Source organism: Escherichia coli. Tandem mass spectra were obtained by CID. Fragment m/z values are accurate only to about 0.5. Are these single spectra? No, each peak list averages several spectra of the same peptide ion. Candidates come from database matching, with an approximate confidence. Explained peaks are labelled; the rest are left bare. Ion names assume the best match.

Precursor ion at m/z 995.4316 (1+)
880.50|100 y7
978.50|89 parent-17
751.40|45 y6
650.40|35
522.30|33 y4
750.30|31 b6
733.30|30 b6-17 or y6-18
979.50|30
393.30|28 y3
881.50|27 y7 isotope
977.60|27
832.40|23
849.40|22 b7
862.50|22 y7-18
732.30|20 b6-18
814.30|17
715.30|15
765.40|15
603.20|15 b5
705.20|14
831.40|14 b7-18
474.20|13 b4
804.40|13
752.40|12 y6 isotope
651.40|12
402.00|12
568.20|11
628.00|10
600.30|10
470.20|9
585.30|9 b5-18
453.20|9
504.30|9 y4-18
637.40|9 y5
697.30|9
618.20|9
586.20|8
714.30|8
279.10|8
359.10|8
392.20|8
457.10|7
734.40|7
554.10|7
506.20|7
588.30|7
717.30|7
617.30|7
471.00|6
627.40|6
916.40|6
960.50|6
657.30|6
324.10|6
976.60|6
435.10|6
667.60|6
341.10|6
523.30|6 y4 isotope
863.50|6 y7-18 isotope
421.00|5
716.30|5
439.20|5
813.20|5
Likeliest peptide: DENDEFVK
Probability correct: 0.99
Not ruled out: n/a
Modifications: none
Formula: C42H62N10O18
Backbone bonds with an ion: 7 of 7
Source protein: 2,3-bisphosphoglycerate-independent phosphoglycerate mutase (gpmI, P37689)